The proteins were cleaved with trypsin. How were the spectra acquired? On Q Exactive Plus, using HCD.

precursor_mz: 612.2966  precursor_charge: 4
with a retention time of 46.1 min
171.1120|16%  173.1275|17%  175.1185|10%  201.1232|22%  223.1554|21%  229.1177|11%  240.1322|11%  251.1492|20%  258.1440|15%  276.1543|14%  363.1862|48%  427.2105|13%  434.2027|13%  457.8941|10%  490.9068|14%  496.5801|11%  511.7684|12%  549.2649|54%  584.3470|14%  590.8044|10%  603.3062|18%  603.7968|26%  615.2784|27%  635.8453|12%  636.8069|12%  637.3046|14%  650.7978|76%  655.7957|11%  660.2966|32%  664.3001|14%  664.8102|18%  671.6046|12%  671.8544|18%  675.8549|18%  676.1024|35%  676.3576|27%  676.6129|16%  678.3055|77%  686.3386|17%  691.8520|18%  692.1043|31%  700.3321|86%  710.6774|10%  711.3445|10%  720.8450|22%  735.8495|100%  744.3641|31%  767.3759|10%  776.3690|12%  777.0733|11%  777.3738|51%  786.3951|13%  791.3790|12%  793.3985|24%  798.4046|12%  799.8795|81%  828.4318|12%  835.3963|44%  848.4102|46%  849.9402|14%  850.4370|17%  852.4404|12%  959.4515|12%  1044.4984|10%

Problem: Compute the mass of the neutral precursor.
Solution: The m/z less the proton mass (1.00728), all multiplied by 4, is 2445.157 Da.

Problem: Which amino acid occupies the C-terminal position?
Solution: That is lysine (K).

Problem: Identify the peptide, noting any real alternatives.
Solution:
1. AAFHHEHNREAVAQAVEWSEK	99%

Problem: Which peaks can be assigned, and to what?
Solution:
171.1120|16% [AV internal]  173.1275|17% [?]  175.1185|10% [?]  201.1232|22% [VE-CO internal]  223.1554|21% [?]  229.1177|11% [VE internal]  240.1322|11% [?]  251.1492|20% [?]  258.1440|15% [y2-H2O]  276.1543|14% [y2]  363.1862|48% [y3]  427.2105|13% [b4]  434.2027|13% [b11+++]  457.8941|10% [?]  490.9068|14% [b13+++]  496.5801|11% [?]  511.7684|12% [?]  549.2649|54% [y4]  584.3470|14% [?]  590.8044|10% [?]  603.3062|18% [?]  603.7968|26% [?]  615.2784|27% [b10++]  635.8453|12% [?]  636.8069|12% [?]  637.3046|14% [?]  650.7978|76% [b11++]  655.7957|11% [?]  660.2966|32% [y5-H2O]  664.3001|14% [?]  664.8102|18% [?]  671.6046|12% [?]  671.8544|18% [?]  675.8549|18% [?]  676.1024|35% [?]  676.3576|27% [?]  676.6129|16% [?]  678.3055|77% [y5]  686.3386|17% [?]  691.8520|18% [?]  692.1043|31% [?]  700.3321|86% [b12++]  710.6774|10% [?]  711.3445|10% [?]  720.8450|22% [?]  735.8495|100% [b13++]  744.3641|31% [?]  767.3759|10% [?]  776.3690|12% [?]  777.0733|11% [?]  777.3738|51% [y6]  786.3951|13% [?]  791.3790|12% [?]  793.3985|24% [?]  798.4046|12% [?]  799.8795|81% [b14++]  828.4318|12% [?]  835.3963|44% [b15++]  848.4102|46% [y7]  849.9402|14% [?]  850.4370|17% [?]  852.4404|12% [?]  959.4515|12% [y8-NH3]  1044.4984|10% [?]

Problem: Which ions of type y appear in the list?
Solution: y2, y3, y4, y5, y6 and y7.

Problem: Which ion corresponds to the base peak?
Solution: The signal at m/z 735.8495 is annotated b13++: the first 13 residues (AAFHHEHNREAVA), charge 2+.

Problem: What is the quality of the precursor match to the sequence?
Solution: Using the theoretical m/z of 612.2966, one obtains an error of 0.0 ppm.

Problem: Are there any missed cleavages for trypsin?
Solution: Yes: after R9 (1 in all).